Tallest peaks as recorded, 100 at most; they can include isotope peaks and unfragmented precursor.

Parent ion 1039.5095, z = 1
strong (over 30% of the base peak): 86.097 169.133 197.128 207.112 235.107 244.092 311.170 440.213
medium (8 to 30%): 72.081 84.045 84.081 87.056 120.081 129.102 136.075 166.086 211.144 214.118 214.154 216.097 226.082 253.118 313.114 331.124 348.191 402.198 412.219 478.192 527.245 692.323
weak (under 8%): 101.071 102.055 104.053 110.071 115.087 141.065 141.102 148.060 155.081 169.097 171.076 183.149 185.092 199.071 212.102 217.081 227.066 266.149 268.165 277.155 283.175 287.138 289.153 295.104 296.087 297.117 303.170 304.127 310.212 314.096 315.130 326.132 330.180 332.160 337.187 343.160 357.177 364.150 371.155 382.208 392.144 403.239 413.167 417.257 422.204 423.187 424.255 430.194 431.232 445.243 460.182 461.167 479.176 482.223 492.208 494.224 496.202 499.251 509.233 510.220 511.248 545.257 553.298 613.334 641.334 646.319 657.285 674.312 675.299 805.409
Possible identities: {"AYLPVNESF": "98%"}
Chemical formula: C49H70N10O15 | Calculated mass: 1038.5022 Da | Intensity explained: 49% | Cleavages seen: 6 of 8 | Source protein: Elongation factor 2 (EEF2, P13639) | Residues: 786-794 | Protein's organism: Homo sapiens | Residues whose order the peaks leave open: A1-Y2, N6-E7
Explained peaks: 72.08: imm(V), 84.05: imm(E-H2O), 86.10: imm(L/I), 87.06: imm(N), 102.06: imm(E), 120.08: imm(F), 136.08: imm(Y), 166.09: y1, 207.11: a2, 235.11: b2, 253.12: y2, 310.21: int. LPV, 311.17: int. PVN, 313.11: int. NES-H2O, 331.12: int. NES, 343.16: int. VNE, 348.19: b3, 364.15: y3-H2O, 424.26: int. LPVN, 430.19: int. VNES, 440.21: int. PVNE, 445.24: b4, 478.19: y4-H2O, 479.18: y4-NH3, 496.20: y4, 527.25: int. PVNES, 674.31: y6-H2O, 675.30: y6-NH3, 692.32: y6, 805.41: y7

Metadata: The sample originates from Homo sapiens. Proteolytic digestion was not part of the sample preparation. The spectra were recorded on Q Exactive.